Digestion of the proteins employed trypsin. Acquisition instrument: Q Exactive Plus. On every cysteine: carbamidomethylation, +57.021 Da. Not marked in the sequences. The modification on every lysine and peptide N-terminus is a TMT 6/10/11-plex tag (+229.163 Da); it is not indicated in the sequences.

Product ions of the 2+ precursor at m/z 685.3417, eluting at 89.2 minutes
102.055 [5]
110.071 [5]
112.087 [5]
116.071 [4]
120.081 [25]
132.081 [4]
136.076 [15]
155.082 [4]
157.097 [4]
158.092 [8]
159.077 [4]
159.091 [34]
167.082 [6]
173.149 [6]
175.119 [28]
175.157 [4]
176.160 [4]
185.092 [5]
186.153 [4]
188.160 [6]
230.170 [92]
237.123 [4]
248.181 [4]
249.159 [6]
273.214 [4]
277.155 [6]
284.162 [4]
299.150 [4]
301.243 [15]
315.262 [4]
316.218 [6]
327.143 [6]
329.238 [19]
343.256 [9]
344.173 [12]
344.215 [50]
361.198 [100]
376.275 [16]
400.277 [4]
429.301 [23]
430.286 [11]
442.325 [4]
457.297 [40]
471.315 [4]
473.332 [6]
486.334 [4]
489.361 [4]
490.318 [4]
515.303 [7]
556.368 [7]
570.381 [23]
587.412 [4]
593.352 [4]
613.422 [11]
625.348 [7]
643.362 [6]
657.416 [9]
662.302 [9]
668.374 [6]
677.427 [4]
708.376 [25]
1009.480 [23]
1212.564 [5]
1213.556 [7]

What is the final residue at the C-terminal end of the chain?
Arginine, written R.

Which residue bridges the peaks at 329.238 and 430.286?
Between the peaks lies a gap of 101.048, matching threonine (T), for which the residue mass is 101.048.

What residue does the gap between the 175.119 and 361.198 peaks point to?
A residue mass of 186.079, that of tryptophan (W), matches the observed gap of 186.079.

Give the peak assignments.
y1: 175.119
y2: 361.198
y4: 662.302
b1: 329.238
b2: 430.286
b3: 593.352
b4: 708.376
b6: 1009.480
y1-NH3: 158.092
y2-NH3: 344.173
a1: 301.243
imm R-NH3: 112.087
imm Y: 136.076
imm W: 159.091
intact tag: 230.170

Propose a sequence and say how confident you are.
VTYDWDWR, 99%

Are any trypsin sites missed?
No.

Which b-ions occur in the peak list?
b1, b2, b3, b4 and b6.